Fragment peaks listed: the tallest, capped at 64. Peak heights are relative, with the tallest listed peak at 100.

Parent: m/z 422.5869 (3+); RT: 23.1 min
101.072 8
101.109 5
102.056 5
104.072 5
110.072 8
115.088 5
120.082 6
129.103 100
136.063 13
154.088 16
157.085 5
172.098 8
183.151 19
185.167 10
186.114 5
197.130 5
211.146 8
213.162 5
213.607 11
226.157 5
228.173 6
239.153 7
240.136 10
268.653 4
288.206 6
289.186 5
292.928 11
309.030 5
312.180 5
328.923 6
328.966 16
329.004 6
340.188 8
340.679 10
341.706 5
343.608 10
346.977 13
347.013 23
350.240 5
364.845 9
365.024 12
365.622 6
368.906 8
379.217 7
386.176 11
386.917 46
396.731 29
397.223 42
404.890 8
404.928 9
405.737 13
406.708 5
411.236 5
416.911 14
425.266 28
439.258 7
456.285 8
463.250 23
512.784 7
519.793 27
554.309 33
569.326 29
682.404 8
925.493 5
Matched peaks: 288.206 = y2 | 425.266 = y3 | 554.309 = y4 | 682.404 = y5 | 341.706 = y5^2+ | 405.737 = y6^2+ | 925.493 = y7 | 463.250 = y7^2+ | 519.793 = y8^2+ | 569.326 = y9^2+ | 228.173 = b2 | 456.285 = b4 | 268.653 = y4-H2O^2+ | 396.731 = y6-H2O^2+ | 397.223 = y6-NH3^2+ | 211.146 = b2-NH3 | 439.258 = b4-NH3 | 101.109 = a1 | 416.911 = precursor-NH3^3+ | 101.072 = immonium Q | 102.056 = immonium E | 110.072 = immonium H
Leading candidate: KVLDQKEHRL (99%)
Mods: none
Calculated mass: 1264.7252 Da
Precursor mass error: +10.8 ppm
Explained intensity: 40%
Backbone bonds with an ion: 8 of 9
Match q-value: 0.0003
Species: Homo sapiens

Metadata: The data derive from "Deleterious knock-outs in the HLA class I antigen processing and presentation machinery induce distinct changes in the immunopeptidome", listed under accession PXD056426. The analysed material came from Homo sapiens. Sample conditions: strain: HAP1; material: cultured cells; extract: HLA class I immunopeptides (W6/32 immunoprecipitation). No protease digestion was performed before the peptides were measured. Spectra were acquired by HCD fragmentation; the instrument was Q Exactive HF.